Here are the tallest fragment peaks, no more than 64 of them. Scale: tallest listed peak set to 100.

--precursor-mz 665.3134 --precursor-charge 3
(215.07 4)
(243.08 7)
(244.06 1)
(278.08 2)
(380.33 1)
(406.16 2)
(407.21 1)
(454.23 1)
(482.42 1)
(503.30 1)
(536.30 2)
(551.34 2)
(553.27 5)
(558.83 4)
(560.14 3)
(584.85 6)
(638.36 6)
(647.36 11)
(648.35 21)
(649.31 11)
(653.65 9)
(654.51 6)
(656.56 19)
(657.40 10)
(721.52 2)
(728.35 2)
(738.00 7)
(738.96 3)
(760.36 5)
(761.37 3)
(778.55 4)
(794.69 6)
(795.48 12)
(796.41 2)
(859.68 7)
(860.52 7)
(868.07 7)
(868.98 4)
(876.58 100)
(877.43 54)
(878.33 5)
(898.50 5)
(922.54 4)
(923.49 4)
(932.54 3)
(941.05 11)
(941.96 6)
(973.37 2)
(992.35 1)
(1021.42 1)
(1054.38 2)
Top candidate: LEYNYNSHNVYIM[Oxidation]ADK[Label:2H(4)] - confident, 99%
Intensity explained: 42%
Species: Aequorea victoria
Observed mass: 1992.918 Da
Ion assignments:
m/z 760.36: y6
m/z 656.56: y11 2+
m/z 738.00: y12 2+
m/z 876.58: y14 2+
m/z 941.05: y15 2+
m/z 243.08: b2
m/z 406.16: b3
m/z 1021.42: b8
m/z 922.54: b15 2+
m/z 647.36: y11-H2O 2+
m/z 215.07: a2

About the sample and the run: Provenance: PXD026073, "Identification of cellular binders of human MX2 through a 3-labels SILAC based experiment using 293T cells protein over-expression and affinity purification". Biological source: Homo sapiens. The sample: strain: 293T; material: cell lysate; extract: streptavidin affinity purification. Peptides were produced with trypsin as the protease. Tandem mass spectra were obtained on LTQ Orbitrap Velos. Fragment tolerance: 0.5 m/z.